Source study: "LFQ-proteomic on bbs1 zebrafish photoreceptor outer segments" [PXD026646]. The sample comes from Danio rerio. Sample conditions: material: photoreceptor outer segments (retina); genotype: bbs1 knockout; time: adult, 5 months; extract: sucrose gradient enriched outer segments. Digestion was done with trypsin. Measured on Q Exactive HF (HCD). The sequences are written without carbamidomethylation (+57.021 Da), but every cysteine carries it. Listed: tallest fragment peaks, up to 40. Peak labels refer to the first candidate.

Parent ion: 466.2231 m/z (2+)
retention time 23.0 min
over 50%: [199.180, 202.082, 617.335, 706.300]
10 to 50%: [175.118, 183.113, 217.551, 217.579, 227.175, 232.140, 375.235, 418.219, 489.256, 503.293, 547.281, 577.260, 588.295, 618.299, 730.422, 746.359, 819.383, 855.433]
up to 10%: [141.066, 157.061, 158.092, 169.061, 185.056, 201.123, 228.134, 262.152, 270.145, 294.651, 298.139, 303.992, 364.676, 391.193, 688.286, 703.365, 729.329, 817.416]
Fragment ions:
m/z 158.092: a2
m/z 169.061: b2-NH3
m/z 175.118: y1
m/z 232.140: y2
m/z 364.676: y6-H2O++
m/z 418.219: y3
m/z 489.256: y4
m/z 618.299: y5
m/z 729.329: y6-NH3
m/z 746.359: y6
Sequences that fit: {"ANQEAWGR": "confident, 99%"}
Modified residues: none | Theoretical neutral mass: 930.4308 Da | Matched intensity: 18% | Source protein: PHD finger protein 24 isoform X1 (phf24, A0A8M9QKZ1) | Protein positions: 84-91 | Taxon: Danio rerio | Precursor neutral mass: 930.432 Da